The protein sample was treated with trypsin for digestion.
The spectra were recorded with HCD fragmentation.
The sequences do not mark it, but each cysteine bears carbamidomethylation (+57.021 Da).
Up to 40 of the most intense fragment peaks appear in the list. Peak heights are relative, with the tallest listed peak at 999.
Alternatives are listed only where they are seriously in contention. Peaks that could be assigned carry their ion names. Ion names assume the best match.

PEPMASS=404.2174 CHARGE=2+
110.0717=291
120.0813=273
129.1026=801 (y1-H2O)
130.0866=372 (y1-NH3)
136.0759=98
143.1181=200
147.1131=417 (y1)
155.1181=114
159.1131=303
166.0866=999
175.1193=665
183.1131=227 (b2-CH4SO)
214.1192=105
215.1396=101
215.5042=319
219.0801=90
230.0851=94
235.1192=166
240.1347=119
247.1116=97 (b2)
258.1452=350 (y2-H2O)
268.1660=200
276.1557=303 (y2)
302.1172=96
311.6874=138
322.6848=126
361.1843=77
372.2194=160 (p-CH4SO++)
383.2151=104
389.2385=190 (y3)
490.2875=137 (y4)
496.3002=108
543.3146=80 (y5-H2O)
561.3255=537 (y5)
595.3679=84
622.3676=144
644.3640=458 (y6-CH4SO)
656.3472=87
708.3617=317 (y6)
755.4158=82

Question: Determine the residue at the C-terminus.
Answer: Lysine, K.

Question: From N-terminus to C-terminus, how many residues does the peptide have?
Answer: Number of residues: 7.

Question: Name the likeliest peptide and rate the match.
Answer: VM[+15.9949]ATIEK, 99%

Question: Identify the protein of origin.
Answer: B-cell CLL/lymphoma 7 protein family member C (BCL7C, Q8WUZ0, Homo sapiens), residues 21 to 27.

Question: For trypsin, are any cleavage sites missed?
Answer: No.

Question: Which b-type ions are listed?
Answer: b2.